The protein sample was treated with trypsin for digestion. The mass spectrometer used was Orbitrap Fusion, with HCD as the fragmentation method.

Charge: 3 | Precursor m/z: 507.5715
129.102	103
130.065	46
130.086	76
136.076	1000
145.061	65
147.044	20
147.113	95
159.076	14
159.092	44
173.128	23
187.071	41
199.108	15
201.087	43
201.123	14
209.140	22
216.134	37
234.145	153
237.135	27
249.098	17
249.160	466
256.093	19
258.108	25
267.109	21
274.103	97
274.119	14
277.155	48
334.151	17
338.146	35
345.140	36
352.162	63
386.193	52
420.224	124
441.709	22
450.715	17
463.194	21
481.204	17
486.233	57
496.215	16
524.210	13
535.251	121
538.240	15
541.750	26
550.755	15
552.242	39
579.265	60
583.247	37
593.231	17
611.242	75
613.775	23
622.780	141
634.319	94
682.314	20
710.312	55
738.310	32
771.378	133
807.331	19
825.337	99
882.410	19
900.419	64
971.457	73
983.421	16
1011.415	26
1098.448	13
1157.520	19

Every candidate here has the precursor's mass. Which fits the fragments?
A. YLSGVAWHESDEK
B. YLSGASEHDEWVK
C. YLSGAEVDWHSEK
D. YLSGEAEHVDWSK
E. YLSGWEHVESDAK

D; YLSGEAEHVDWSK. Matched ions (b and y): 6 for A, 6 for B, 8 for C, 16 for D and 6 for E.

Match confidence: near certain
Assignments: 129.102 y1-H2O, 130.086 y1-NH3, 136.076 Imm-Y, 145.061 SG internal, 147.113 y1, 159.076 GE-CO internal, 159.092 Imm-W, 173.128 LS-CO internal, 187.071 GE internal, 201.087 EA internal, 201.123 LS internal, 209.140 HV-CO internal, 216.134 y2-H2O, 234.145 y2, 237.135 HV internal, 249.098 EH-H2O internal, 249.160 a2, 256.093 SGE-H2O internal, 258.108 GEA internal, 267.109 EH internal, 274.103 SGE internal, 274.119 WS internal, 277.155 b2, 338.146 AEH internal, 345.140 SGEA internal, 352.162 HVD internal, 386.193 y6++, 420.224 y3, 441.709 y7-H2O++, 450.715 y7++, 481.204 EHVD internal, 486.233 y8++, 535.251 y4, 538.240 HVDW internal, 541.750 y9-H2O++, 550.755 y9++, 579.265 y10++, 613.775 y11-H2O++, 622.780 y11++, 634.319 y5, 771.378 y6, 882.410 y7-H2O, 900.419 y7, 971.457 y8, 1157.520 y10